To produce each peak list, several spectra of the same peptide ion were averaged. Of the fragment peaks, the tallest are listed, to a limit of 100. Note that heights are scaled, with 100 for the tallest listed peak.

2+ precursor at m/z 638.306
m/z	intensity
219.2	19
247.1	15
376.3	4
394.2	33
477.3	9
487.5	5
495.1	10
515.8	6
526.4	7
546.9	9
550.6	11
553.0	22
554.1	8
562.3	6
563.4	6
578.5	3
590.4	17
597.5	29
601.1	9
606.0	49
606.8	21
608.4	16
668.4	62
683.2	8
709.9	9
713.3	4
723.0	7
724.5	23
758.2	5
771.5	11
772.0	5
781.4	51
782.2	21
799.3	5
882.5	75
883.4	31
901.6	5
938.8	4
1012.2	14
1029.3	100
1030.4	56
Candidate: M[+15.9949]VFTLDNYTR 99%
PTMs: oxidation on M1
Chemical formula: C56H86N14O18S
Theoretical neutral mass: 1274.5965 Da
Organism: Escherichia coli
Order not fixed by the main ion series: M1-V2, N7-R10
Fragment assignments:
  1029.3 y8
  882.5 y7
  668.4 y5
  1030.4 y8 M+1
  781.4 y6
  394.2 b3
  883.4 y7 M+1
  553.0 y4
  219.2 a2
  590.4 b5-H2O
  608.4 b5
  247.1 b2
  495.1 b4
  477.3 b4-H2O
  554.1 y4 M+1
  376.3 b3-H2O

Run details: The sample derives from Escherichia coli. Fragmentation by CID. Fragments were measured at unit resolution, so match them within 0.5 m/z.